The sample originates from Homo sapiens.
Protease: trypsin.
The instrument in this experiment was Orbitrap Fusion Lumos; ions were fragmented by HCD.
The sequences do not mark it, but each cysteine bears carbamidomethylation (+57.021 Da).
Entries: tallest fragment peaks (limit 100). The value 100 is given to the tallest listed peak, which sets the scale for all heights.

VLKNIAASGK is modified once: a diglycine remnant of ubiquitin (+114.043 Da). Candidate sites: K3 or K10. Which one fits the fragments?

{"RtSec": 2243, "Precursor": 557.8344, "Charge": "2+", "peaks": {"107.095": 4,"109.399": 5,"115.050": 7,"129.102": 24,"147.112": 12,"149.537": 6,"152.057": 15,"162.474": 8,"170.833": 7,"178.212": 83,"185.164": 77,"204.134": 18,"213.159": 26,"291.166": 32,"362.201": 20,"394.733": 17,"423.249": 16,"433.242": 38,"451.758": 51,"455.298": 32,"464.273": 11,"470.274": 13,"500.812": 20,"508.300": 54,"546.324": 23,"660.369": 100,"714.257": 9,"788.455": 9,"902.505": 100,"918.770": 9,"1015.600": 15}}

VLK[+114.0429]NIAASGK, modified at K3. Ion evidence (y3 at 291.166, y5 at 433.242 and y6 at 546.324) fits K3, not K10.

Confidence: high
Peak annotations: 129.10 -> y1-18 | 147.11 -> y1 | 185.16 -> a2 | 204.13 -> y2 | 213.16 -> b2 | 291.17 -> y3 | 362.20 -> y4 | 433.24 -> y5 | 451.76 -> y8^2+ | 455.30 -> b3 | 470.27 -> int(LK[+114.0429]N) | 508.30 -> y9^2+ | 546.32 -> y6 | 660.37 -> y7 | 902.51 -> y8 | 1015.60 -> y9